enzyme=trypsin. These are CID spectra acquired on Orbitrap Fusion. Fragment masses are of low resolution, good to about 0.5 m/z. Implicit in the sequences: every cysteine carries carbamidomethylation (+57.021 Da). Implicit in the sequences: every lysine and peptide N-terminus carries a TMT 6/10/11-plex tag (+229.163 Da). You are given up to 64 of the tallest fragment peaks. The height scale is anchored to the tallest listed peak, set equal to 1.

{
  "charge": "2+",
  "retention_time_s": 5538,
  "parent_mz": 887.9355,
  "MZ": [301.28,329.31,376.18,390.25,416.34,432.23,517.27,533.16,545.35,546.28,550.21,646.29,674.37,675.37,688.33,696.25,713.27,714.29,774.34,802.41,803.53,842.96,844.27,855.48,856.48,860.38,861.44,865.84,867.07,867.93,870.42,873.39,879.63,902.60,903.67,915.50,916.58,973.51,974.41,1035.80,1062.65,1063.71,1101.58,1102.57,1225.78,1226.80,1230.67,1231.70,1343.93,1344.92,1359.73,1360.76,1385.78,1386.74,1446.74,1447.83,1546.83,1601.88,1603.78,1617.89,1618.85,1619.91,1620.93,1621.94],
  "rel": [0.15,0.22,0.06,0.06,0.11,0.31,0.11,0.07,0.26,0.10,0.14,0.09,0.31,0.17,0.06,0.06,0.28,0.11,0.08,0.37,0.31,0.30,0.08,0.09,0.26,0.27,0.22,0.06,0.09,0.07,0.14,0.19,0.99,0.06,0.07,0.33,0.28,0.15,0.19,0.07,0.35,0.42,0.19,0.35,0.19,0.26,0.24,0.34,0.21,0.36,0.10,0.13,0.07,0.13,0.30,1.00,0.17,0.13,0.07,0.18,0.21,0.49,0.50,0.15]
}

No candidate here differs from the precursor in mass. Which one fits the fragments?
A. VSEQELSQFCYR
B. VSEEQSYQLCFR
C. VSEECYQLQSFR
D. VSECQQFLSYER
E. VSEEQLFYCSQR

E fits best.

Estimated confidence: confident
Ions assigned: 802.41 is b_5; 1062.65 is b_7; 915.50 is b_6; 674.37 is b_4; 1446.74 is y_11; 713.27 is y_5; 860.38 is y_6; 545.35 is b_3; 1230.67 is y_9; 329.31 is b_1; 1101.58 is y_8; 1225.78 is b_8; 675.37 is b_4+i; 973.51 is y_7; 301.28 is a_1; 550.21 is y_4; 714.29 is y_5+i; 416.34 is b_2; 517.27 is a_3; 1359.73 is y_10; 546.28 is b_3+i; 646.29 is a_4; 774.34 is a_5; 1385.78 is b_9; 533.16 is y_4-NH3; 390.25 is y_3; 696.25 is y_5-NH3